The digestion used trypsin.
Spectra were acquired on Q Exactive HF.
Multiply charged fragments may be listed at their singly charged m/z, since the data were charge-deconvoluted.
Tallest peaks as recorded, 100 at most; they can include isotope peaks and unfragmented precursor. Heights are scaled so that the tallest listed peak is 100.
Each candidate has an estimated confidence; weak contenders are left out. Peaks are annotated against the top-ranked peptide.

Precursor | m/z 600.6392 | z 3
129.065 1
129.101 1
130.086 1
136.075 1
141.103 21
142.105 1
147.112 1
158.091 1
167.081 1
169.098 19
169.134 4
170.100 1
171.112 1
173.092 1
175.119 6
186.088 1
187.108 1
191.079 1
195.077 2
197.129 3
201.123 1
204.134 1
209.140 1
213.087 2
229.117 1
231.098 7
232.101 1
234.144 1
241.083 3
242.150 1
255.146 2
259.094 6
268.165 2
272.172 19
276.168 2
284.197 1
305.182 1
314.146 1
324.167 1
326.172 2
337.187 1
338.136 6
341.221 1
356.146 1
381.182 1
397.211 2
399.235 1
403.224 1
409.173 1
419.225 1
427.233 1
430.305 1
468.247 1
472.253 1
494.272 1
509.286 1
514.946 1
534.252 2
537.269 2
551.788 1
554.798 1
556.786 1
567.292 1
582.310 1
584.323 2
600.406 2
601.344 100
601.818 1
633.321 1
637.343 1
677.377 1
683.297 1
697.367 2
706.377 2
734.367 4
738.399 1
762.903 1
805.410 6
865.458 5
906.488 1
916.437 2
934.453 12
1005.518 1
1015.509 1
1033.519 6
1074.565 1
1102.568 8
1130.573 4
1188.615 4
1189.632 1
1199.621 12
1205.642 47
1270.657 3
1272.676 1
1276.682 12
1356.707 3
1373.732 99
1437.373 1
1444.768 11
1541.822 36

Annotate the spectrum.
  175.119 y1 +R
  272.172 y2 +P
  472.253 y4 +AE
  697.367 y6 +PQ
  865.458 y8 +PA
  554.798 y10++ +SR
  1205.642 y11 +P
  1276.682 y12 +A
  1373.732 y13 +P
  1444.768 y14 +A
  1541.822 y15 +P
  259.094 b2 +EE
  356.146 b3 +P
  158.091 y1-NH3
  255.146 y2-NH3
  1188.615 y11-NH3
  1356.707 y13-NH3
  762.903 y15-NH3++
  241.083 b2-H2O
  338.136 b3-H2O
  409.173 b4-H2O
  231.098 a2
  141.103 int. PA-CO
  169.098 int. PA
  337.187 int. PAPA
  509.286 int. PAPSR
  142.105 int. PA-CO isotope
  170.100 int. PA isotope
  232.101 a2 isotope

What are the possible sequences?
EEPAPAPSRPAPQAEPR
Probability: 0.99
Competing matches: n/a

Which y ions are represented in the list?
y1, y2, y4, y6, y8, y10, y11, y12, y13, y14 and y15.

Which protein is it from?
Cell division protein FtsZ (ftsZ, A0ABY3Z883), residues 334 to 350.